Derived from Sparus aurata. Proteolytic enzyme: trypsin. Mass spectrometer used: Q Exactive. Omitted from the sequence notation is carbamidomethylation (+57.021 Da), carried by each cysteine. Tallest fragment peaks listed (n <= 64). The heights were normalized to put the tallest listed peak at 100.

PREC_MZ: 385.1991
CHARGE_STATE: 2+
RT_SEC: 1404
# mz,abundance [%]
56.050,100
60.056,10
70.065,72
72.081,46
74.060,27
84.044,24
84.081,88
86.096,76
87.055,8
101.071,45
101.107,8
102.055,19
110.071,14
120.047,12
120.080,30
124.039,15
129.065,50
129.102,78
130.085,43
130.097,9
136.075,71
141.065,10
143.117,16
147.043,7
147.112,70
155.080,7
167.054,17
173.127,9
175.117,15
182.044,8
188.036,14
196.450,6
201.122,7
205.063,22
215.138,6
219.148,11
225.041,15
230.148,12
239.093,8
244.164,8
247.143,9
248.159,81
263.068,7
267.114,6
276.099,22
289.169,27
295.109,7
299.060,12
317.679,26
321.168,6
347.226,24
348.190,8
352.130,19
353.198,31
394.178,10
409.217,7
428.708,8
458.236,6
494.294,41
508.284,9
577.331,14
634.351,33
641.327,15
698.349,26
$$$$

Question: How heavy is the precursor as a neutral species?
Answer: With 1.00728 as the proton mass, (m/z − 1.00728) × 2 = 768.384 Da.

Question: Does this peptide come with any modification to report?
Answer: Yes. On the peptide: oxidation on M3.

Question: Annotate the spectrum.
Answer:
72.081	immonium V
74.060	immonium T
84.081	immonium K-NH3
101.071	a2
101.107	immonium K
120.080	immonium F
129.065	b2
129.102	y1-H2O
130.085	y1-NH3
147.112	y1
230.148	y2-H2O
248.159	y2
276.099	b3
289.169	y5-CH4SO(2+)
321.168	y5(2+)
347.226	y3
348.190	int. FVT
352.130	int. GM[Oxidation]F
353.198	p-CH4SO(2+)
394.178	int. M[Oxidation]FV
458.236	b5-CH4SO
494.294	y4
577.331	y5-CH4SO
634.351	y6-CH4SO
641.327	y5
698.349	y6

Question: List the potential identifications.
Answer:
  AGM[Oxidation]FVTK: high

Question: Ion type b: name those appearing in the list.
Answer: b2 and b3.